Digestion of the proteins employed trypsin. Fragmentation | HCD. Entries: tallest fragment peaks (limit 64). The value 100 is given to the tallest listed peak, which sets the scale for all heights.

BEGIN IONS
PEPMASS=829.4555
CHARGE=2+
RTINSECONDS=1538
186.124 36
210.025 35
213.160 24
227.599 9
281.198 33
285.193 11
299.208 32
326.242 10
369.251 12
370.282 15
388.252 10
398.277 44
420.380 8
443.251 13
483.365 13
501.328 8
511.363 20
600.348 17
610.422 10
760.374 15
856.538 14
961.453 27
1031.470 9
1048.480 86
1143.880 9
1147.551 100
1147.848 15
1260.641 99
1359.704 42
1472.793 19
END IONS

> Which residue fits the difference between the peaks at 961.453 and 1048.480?
Here the gap is 87.027, a match for serine (S) with its residue mass of 87.032.

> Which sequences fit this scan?
GKLVIVSSNC[Carbamidomethyl]PSIQR
Chance of being right: 99%

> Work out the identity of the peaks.
600.348: y5
760.374: y6
961.453: y8
1048.480: y9
1147.551: y10
1260.641: y11
1359.704: y12
1472.793: y13
186.124: b2
299.208: b3
398.277: b4
511.363: b5
610.422: b6
1031.470: y9-NH3
281.198: b3-H2O
370.282: a4
483.365: a5
213.160: int. LV
326.242: int. LVI

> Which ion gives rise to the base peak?
m/z 1147.551: y10, the last 10 residues (VSSNCPSIQR), charge 1+.

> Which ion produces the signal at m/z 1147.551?
For m/z 1147.551, the assignment is y10: the last 10 residues (VSSNCPSIQR), charge 1+.

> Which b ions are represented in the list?
b2, b3, b4, b5 and b6.

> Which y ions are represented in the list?
y5, y6, y8, y9, y10, y11, y12 and y13.